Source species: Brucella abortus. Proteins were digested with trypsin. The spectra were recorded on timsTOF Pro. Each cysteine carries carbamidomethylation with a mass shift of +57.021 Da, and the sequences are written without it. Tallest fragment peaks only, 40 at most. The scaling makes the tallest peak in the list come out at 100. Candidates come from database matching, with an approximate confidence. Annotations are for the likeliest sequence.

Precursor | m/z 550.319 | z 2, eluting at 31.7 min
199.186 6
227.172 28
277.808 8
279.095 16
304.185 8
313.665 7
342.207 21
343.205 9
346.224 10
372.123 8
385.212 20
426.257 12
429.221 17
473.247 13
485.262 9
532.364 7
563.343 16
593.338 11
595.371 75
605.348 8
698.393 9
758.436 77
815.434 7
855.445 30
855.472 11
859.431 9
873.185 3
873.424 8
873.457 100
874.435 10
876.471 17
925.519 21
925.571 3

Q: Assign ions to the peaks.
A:
y(7)	873.457
y(6)	758.436
y(5)	595.371
y(7)-H2O	855.445
b(2)	227.172
b(8)	925.519
b(3)	342.207
y(8)-NH3 2+	485.262

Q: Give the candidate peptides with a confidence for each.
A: LLDYGLIHR, almost certain